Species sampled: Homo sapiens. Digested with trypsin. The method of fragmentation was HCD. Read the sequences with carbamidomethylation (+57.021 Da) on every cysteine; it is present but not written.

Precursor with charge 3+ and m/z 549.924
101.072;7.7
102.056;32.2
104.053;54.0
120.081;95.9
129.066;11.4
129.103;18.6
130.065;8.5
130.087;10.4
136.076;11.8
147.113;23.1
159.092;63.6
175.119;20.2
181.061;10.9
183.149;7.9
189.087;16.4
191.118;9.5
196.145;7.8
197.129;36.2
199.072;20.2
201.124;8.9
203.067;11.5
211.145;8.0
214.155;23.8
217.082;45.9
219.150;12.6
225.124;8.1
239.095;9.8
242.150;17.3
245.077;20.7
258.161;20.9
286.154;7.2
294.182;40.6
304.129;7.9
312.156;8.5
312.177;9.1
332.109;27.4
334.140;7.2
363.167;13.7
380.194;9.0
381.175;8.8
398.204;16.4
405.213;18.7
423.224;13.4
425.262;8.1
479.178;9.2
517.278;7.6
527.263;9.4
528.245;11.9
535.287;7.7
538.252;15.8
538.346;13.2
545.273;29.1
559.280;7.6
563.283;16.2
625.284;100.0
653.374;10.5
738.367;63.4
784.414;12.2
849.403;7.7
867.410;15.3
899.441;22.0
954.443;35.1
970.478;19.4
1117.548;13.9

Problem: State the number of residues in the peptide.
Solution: Length: 14 residues.

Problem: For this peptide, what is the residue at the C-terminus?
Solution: Lysine, symbol K.

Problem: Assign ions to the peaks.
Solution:
- y1, 147.113
- y2, 294.182
- y3, 423.224
- y4, 538.252
- y5, 625.284
- y6, 738.367
- y7, 867.410
- y8, 954.443
- b2, 242.150
- b5, 563.283
- y1-H2O, 129.103
- y1-NH3, 130.087
- y3-H2O, 405.213
- y7-H2O, 849.403
- b2-NH3, 225.124
- b3-NH3, 312.156
- b4-H2O, 398.204
- b5-H2O, 545.273
- a1, 101.072
- a2, 214.155
- a5, 535.287
- internal SE-CO, 189.087
- internal SE-H2O, 199.072
- internal IS, 201.124
- internal SD, 203.067
- internal SE, 217.082
- internal DE, 245.077
- internal SDE, 332.109
- internal SDEF, 479.178
- E immonium, 102.056
- M immonium, 104.053
- F immonium, 120.081

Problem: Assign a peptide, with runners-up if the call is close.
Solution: QISSFMSEISDEFK
Confidence: 99%

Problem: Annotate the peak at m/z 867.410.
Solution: m/z 867.410 is identified as y7, representing the last 7 residues (EISDEFK), charge 1+.

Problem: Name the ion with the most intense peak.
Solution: m/z 625.284 represents y5, namely the last 5 residues (SDEFK), charge 1+.

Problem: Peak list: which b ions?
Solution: b2 and b5.